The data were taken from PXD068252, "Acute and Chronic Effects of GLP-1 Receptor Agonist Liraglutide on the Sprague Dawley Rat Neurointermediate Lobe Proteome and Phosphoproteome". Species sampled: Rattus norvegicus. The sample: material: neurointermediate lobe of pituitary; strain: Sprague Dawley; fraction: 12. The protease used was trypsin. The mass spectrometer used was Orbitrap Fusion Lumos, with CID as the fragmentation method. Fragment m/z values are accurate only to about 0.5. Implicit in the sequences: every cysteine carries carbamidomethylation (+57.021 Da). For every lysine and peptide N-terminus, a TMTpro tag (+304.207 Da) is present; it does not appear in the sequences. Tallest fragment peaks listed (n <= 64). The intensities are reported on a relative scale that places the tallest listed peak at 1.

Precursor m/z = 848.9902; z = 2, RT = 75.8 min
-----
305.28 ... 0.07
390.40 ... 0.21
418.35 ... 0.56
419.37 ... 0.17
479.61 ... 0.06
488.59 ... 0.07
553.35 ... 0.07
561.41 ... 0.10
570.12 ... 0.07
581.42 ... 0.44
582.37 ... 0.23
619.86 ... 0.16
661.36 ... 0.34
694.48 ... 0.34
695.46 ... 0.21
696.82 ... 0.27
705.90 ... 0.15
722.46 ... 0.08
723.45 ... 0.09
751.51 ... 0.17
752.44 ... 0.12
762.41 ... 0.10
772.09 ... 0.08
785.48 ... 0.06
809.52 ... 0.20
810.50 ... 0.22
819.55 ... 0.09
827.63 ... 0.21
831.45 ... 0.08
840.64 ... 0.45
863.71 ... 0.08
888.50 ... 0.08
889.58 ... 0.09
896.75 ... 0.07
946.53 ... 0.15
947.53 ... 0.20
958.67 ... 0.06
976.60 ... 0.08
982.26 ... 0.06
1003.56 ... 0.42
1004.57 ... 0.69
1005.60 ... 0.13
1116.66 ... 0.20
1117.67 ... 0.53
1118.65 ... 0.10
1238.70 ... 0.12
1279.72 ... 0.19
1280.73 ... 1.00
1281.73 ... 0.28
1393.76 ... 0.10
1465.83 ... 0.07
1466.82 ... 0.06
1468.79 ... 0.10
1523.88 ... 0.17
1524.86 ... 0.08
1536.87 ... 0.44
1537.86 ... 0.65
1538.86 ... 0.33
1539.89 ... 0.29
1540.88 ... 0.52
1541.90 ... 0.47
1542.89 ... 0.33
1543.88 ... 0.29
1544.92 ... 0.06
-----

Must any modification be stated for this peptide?
The answer is no.

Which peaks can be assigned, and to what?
{"722.46": "y6", "809.52": "y7", "946.53": "y8", "1003.56": "y9", "1116.66": "y10", "1279.72": "y11", "418.35": "b1", "581.42": "b2", "694.48": "b3", "751.51": "b4", "888.50": "b5", "958.67": "b6-NH3", "390.40": "a1", "553.35": "a2", "723.45": "a4", "419.37": "b1 iso1"}

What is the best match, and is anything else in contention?
1. LYLGHSYVTAIR - very high

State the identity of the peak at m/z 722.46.
That peak, m/z 722.46, is y6: the last 6 residues (YVTAIR), charge 1+.

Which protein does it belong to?
Serotransferrin (Tf, P12346), residues 332 to 343; it is shared, with other genes numbering 1.

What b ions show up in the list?
b1, b2, b3, b4 and b5.